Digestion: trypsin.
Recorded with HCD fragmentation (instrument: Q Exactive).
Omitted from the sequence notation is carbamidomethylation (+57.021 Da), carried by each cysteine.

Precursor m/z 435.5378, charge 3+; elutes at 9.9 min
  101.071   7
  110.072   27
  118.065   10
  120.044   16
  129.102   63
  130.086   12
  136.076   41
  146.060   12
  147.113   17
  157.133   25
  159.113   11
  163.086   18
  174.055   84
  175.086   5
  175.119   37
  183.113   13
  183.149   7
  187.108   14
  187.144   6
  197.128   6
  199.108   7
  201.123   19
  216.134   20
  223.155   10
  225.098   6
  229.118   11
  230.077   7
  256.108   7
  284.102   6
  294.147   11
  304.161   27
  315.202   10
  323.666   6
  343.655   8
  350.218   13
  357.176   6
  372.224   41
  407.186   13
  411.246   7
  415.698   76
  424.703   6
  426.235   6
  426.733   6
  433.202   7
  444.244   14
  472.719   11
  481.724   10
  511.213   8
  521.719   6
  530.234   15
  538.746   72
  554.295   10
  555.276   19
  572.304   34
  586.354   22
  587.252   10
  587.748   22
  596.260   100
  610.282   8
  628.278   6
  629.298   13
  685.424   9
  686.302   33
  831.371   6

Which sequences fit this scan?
{"LDNNW(ox)GREER": "good"}

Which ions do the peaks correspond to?
- 175.12: y(1)
- 304.16: y(2)
- 433.20: y(3)
- 323.67: y(5)(2+)
- 424.70: y(6)(2+)
- 481.72: y(7)(2+)
- 538.75: y(8)(2+)
- 596.26: y(9)(2+)
- 229.12: b(2)
- 629.30: y(5)-17
- 831.37: y(6)-17
- 415.70: y(6)-18(2+)
- 472.72: y(7)-18(2+)
- 530.23: y(8)-17(2+)
- 587.25: y(9)-18(2+)
- 587.75: y(9)-17(2+)
- 201.12: a(2)